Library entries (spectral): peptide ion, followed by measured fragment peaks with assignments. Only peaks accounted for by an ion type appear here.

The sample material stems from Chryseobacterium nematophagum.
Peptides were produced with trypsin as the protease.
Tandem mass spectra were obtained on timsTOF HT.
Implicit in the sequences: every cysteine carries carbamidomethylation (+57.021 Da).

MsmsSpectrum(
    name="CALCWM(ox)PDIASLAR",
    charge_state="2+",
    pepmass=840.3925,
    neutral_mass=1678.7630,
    peakList={232.077: (55, "b2"), 345.157: (245, "b3"), 494.150: (86, "int(CWM(ox))"), 505.190: (139, "b4"), 517.306: (93, "y5"), 588.296: (54, "y10++"), 668.318: (124, "y11++"), 691.279: (112, "b5"), 745.417: (63, "y7"), 774.309: (90, "b6-CH4SO"), 838.302: (392, "b6"), 842.471: (1000, "y8"), 989.509: (413, "y9"), 1175.582: (302, "y10"), 1335.614: (161, "y11")}
)
Match confidence: 99%